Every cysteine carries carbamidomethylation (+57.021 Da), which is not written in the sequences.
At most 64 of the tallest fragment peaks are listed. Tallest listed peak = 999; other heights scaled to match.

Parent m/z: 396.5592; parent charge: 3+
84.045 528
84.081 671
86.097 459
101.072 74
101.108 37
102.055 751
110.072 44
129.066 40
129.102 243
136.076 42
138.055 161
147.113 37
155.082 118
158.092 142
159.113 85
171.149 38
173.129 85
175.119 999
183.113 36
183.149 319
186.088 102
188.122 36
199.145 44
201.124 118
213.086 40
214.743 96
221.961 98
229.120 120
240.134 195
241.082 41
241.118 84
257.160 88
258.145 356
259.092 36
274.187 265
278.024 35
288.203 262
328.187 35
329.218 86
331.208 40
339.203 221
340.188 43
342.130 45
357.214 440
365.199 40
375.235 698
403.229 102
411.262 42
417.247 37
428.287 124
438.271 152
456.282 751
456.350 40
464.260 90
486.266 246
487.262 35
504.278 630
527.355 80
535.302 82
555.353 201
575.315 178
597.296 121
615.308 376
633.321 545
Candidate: KEVVVEETVR (very high, 99%)
Mods: none
Mass error: +0.0 ppm
Explained intensity: 75%
Cleavages seen: 8 of 9
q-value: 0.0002
Precursor neutral mass: 1186.656 Da
Fragment annotation: 175.12 -> y1, 102.06 -> imm E, 456.28 -> b4, 375.24 -> y3, 84.08 -> imm K-NH3, 504.28 -> y4, 633.32 -> y5, 84.05 -> imm E-H2O, 357.21 -> b3, 615.31 -> y5-H2O, 258.15 -> b2, 274.19 -> y2, 486.27 -> y4-H2O, 339.20 -> b3-H2O, 555.35 -> b5, 240.13 -> b2-H2O, 438.27 -> b4-H2O, 158.09 -> y1-NH3, 428.29 -> a4, 229.12 -> EV internal, 201.12 -> TV internal, 257.16 -> y2-NH3, 329.22 -> a3, 173.13 -> TV-CO internal, 241.12 -> b2-NH3, 527.36 -> a5, 199.15 -> VV internal, 340.19 -> b3-NH3, 241.08 -> EE-H2O internal, 171.15 -> VV-CO internal, 101.11 -> a1, 259.09 -> EE internal, 183.11 -> TV-H2O internal, 188.12 -> y3++, 328.19 -> EVV internal

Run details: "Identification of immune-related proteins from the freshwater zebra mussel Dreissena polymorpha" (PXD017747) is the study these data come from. The biological material was derived from Dreissena polymorpha. The peptides come from proteins digested with trypsin. Instrument: Q Exactive HF.